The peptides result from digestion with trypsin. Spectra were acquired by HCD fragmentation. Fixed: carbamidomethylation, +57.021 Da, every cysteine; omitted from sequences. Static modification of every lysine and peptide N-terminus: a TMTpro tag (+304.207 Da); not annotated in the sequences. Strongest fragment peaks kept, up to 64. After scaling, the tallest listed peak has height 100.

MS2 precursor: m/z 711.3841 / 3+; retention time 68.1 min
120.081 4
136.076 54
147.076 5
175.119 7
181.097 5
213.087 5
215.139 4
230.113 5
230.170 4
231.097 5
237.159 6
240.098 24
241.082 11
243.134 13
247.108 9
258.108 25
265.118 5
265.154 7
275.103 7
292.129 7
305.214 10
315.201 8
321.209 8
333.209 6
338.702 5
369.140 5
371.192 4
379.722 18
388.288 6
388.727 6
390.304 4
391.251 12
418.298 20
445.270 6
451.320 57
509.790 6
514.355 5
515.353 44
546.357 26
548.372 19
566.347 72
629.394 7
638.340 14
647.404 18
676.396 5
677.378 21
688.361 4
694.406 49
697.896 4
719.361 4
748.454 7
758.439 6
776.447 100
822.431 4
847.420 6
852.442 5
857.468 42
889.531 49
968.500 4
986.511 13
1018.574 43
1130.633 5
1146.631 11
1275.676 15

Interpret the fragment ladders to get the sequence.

For precursor m/z 711.3841 and charge 3+: neutral mass 2131.130 Da.

y ions: C-terminus first, starting mass water plus a proton (19.018):
y1 451.320: +432.302 = K(+304.21)
y2 566.347: +115.027 = D
y3 694.406: +128.059 = Q
y4 857.468: +163.062 = Y
y5 986.511: +129.043 = E
How far from the last y ion to MH+? 1145.63 = unidentified residues

We read the b series from the N-terminus, starting from a proton (1.007):
b1 418.298: +417.291 = L/I with the terminal +304.21
b2 546.357: +128.059 = Q
b3 647.404: +101.047 = T
b4 776.447: +129.043 = E
b5 889.531: +113.084 = L/I
b6 1018.574: +129.043 = E
b7 1146.631: +128.057 = Q
b8 1275.676: +129.045 = E

For the matched peptide, LQTELEQEYQDK, the calculated mass is 2131.129 Da. Note that the steps do not separate L from I.

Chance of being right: 99%
Assignments: y1 = 451.32; y2 = 566.35; y3 = 694.41; y4 = 857.47; y5 = 986.51; b1 = 418.30; b2 = 546.36; b3 = 647.40; b4 = 776.45; b5 = 889.53; b6 = 1018.57; b7 = 1146.63; b8 = 1275.68; y3-H2O = 676.40; y3-NH3 = 677.38; y3-H2O²⁺ = 338.70; y5-H2O = 968.50; b3-H2O = 629.39; b4-H2O = 758.44; a1 = 390.30; a4 = 748.45; TE-H2O internal = 213.09; EL-CO internal = 215.14; QT internal = 230.11; TE internal = 231.10; EQ-H2O internal = 240.10; EL internal = 243.13; EQ internal = 258.11; YQ internal = 292.13; LEQ internal = 371.19; imm. Y = 136.08; whole tag = 305.21